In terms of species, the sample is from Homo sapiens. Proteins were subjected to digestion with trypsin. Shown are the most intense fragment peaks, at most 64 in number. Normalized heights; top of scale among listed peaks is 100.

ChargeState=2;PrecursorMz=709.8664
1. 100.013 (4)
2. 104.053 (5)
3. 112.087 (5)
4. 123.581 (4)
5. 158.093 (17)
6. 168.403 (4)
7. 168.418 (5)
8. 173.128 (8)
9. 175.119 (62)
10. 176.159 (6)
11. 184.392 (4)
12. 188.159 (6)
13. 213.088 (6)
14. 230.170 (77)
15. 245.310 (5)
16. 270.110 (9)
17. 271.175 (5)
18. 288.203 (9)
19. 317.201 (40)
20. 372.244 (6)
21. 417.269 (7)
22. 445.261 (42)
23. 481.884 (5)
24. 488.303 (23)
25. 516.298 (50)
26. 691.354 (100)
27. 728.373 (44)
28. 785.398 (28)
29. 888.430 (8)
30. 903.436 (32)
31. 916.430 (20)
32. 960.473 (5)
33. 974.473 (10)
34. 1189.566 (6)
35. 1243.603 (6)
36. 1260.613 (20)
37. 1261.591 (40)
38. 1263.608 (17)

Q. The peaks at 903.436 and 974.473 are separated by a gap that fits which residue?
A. The gap equals 71.037 and corresponds to alanine (A), which has a residue mass of 71.037.

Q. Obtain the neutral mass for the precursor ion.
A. The calculation (m/z − 1.00728) × 2 returns 1417.718 Da.

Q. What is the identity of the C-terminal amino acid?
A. Arginine (R).

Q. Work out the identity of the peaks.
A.
175.119 → y1
288.203 → y2
691.354 → y6
903.436 → y8
974.473 → y9
317.201 → b1
445.261 → b2
516.298 → b3
728.373 → b5
785.398 → b6
916.430 → b7
158.093 → y1-17
271.175 → y2-17
417.269 → a2
488.303 → a3
213.088 → internal PD
270.110 → internal PDG
104.053 → imm. M
112.087 → imm. R-17
230.170 → whole tag

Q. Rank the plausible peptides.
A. (tmt)-SQAPDGMQSLR
Probability: 99%
Also possible: none close